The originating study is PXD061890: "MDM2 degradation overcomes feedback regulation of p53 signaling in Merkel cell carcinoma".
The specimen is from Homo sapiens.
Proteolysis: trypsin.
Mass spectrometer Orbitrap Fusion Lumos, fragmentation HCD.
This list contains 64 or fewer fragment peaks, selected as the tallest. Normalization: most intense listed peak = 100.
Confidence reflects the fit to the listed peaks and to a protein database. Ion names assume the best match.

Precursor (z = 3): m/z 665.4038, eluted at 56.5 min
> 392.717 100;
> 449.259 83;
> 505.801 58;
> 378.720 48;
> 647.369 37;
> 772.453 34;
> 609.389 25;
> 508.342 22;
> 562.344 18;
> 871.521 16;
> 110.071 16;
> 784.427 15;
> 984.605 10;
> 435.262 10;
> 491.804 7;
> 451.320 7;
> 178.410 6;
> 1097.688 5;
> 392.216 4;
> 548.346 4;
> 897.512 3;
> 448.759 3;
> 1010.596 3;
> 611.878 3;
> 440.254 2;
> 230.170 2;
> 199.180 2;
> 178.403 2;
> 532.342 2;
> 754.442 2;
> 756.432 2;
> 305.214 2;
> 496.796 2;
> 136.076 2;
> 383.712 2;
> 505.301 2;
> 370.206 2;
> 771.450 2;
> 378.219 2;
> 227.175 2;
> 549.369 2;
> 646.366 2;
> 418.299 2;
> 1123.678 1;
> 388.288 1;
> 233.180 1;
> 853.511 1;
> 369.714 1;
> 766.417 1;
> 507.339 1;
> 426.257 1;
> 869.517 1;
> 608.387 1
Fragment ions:
imm(H): 110.07
imm(Y): 136.08
internal LL-CO: 199.18
internal LL: 227.18
intact tag: 305.21
y4-NH3^2: 378.22
b4-H2O^2: 383.71
b4^2: 392.72
b1: 418.30
b5-H2O^2: 440.25
b5^2: 449.26
y1: 451.32
b6-H2O^2: 496.80
b6^2: 505.80
y2: 508.34
b2: 532.34
b7^2: 562.34
y3: 609.39
b8^2: 611.88
b3: 647.37
y4-H2O: 754.44
a4: 756.43
b4-H2O: 766.42
y4: 772.45
b4: 784.43
y5-H2O: 853.51
a5: 869.52
y5: 871.52
b5: 897.51
y6: 984.61
b6: 1010.60
y7: 1097.69
b7: 1123.68
Best candidate: [TMTpro]-LNDHLLLVYTGK[TMTpro] 99%
Monoisotopic mass: 1993.1857 Da | Mass error: +1.9 ppm | Share of listed intensity explained: 83% | Bond coverage: 11 of 11 | Source protein: L-fucose kinase (FCSK, Q8N0W3) | Location: 923-934 | Organism: Homo sapiens | Stretches of unproven order: none